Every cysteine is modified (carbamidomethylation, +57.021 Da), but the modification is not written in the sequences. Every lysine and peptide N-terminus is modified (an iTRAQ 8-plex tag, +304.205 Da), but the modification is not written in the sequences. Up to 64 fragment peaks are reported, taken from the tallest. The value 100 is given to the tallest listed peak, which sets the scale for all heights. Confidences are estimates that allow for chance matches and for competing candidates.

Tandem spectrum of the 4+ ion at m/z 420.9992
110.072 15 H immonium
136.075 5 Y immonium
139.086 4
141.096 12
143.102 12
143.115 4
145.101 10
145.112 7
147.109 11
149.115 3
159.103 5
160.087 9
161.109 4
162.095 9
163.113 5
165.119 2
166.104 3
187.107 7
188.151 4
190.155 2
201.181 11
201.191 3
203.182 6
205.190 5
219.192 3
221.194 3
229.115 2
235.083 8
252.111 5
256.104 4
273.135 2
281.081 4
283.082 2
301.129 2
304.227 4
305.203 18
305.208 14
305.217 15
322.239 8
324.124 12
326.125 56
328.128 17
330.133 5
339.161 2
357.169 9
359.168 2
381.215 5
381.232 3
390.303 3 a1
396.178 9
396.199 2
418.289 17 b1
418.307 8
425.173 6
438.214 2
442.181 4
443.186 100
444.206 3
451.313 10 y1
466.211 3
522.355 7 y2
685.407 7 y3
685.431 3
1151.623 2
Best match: LIDVNHYAK (90%)
Chemical formula: C63[13C]14H125N19[15N]2O20
Precursor error: -8.5 ppm
Share of listed intensity explained: 12%
Cleavages seen: 4 of 8
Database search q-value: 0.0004
Organism: Mus musculus
Observed mass: 1679.968 Da
Order not fixed by the main ion series: I2-H6

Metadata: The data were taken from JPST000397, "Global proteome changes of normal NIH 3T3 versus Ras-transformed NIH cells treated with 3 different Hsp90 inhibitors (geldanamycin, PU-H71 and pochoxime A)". The sample was taken from Mus musculus. The sample: material: cultured fibroblast cells; time: 24 h treatment; medium: DMEM with 10% fetal bovine serum; mixed in run: normal NIH-3T3 and Ras-transformed NIH-3T3 cells treated with vehicle (DMSO), geldanamycin, PU-H71 or pochoxime A. Digested with trypsin. The data come from TripleTOF 5600.